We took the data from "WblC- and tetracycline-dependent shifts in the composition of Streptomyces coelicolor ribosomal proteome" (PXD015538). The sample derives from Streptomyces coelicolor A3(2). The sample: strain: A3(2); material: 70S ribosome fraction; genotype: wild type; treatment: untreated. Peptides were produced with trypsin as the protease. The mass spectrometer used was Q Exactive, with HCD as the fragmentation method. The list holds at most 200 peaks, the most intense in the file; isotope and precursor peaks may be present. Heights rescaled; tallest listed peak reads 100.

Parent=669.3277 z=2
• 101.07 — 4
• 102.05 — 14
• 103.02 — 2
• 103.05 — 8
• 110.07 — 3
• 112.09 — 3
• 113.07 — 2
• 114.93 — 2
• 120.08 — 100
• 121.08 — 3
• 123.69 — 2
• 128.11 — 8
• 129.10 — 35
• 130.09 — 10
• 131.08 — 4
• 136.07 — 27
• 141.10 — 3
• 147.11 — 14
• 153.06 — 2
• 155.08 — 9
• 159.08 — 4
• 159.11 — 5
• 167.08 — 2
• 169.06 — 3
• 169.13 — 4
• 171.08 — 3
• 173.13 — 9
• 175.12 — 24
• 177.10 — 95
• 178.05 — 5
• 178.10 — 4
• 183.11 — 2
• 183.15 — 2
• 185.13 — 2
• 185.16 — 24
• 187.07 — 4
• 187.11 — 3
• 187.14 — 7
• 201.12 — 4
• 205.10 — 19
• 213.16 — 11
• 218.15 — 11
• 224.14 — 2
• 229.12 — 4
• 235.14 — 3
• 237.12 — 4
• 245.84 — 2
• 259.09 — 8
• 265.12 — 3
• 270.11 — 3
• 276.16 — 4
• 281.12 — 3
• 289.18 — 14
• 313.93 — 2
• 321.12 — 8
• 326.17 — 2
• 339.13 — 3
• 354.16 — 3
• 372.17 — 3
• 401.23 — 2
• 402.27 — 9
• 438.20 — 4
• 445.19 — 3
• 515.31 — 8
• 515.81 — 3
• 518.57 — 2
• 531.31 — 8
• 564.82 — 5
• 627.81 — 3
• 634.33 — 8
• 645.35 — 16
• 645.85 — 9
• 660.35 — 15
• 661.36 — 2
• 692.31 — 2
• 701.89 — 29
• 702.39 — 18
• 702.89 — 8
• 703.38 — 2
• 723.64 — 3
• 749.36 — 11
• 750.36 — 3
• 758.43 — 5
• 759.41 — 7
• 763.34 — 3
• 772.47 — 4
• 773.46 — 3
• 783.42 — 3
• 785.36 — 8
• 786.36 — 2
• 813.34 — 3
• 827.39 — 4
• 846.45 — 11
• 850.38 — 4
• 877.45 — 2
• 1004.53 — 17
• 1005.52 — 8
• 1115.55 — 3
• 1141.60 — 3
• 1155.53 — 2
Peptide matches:
1. GFEGTSVEEIAAK	0.99
PTMs: none
Bonds covered: 10 of 12
Protein match: TetR-family transcriptional regulator (SCO3129, Q9K3T5)
Residues: 47-59
Organism: Streptomyces coelicolor
Precursor neutral mass: 1336.641 Da
Order not fixed by the main ion series: G1-F2, G4-T5
Interpreted peaks: 102.05 E immonium, 120.08 F immonium, 121.08 F immonium 13C, 129.10 y1-H2O, 130.09 y1-NH3, 131.08 int(GT-CO), 147.11 y1, 159.08 int(GT), 159.11 int(SV-CO), 169.06 int(EG-H2O), 177.10 a2, 178.10 a2 13C, 185.13 int(IA), 187.07 int(EG), 187.11 int(SV), 201.12 y2-NH3, 205.10 b2, 218.15 y2, 229.12 int(VE), 259.09 int(EE), 289.18 y3, 354.16 int(EEI-H2O), 372.17 int(EEI), 402.27 y4, 445.19 int(SVEE), 531.31 y5, 660.35 y6, 661.36 y6 13C, 759.41 y7, 846.45 y8, 1004.53 y10, 1005.52 y10 13C, 1115.55 y11-H2O